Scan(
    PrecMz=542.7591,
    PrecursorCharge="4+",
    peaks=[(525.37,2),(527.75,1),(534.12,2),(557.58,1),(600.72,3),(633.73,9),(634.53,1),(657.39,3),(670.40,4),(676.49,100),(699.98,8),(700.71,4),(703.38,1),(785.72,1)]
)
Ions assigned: 633.73 y17³⁺, 699.98 y20³⁺
Rank 1: AAGAVEVGTHHHDAESFTFGK
How sure: high, 90%
Other contenders: none close
Mods: none
Precursor mass error: -0.5 ppm
Bond coverage: 2 of 20
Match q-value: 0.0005
Precursor neutral mass: 2167.007 Da

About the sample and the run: The sample under study is from Selaginella moellendorffii. Recorded for this sample: run type: fraction series; material: green tissue; extract: native protein extract, size exclusion chromatography; fraction: SEC fraction 23. Proteins were proteolysed with trypsin. The measurements were made on Orbitrap Fusion Lumos. Fragment tolerance: 0.5 m/z.